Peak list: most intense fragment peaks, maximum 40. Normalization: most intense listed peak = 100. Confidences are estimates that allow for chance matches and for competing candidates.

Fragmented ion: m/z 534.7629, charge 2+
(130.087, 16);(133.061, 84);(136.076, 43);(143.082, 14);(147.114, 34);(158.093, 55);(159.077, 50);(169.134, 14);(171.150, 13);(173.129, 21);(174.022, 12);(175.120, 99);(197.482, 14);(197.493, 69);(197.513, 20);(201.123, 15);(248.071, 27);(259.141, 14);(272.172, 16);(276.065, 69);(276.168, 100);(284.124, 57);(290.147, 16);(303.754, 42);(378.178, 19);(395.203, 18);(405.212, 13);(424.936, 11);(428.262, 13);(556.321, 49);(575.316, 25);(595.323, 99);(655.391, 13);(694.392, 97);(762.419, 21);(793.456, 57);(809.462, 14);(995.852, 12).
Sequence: DC(+57.02)VVSIYGR (0.99)
Modifications: carbamidomethylation on C2; Molecular formula: C45H73N13O15S; Calculated monoisotopic mass: 1067.5070 Da; Bond coverage: 5 of 8; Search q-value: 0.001; Order taken from the database: D1-C2, S5-I6, Y7-G8
Fragment ions: 175.120 -> y1, 395.203 -> y3, 595.323 -> y5, 694.392 -> y6, 793.456 -> y7, 276.065 -> b2, 158.093 -> y1-17, 378.178 -> y3-17, 248.071 -> a2, 173.129 -> SI-28 internal, 201.123 -> SI internal, 136.076 -> Y immonium

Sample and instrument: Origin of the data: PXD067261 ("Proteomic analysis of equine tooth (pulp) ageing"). In terms of species, the sample is from Equus caballus. Recorded for this sample: material: dental pulp of cheek tooth; extract: guanidine hydrochloride extract. Digestion: trypsin. Spectra were acquired on Q Exactive HF.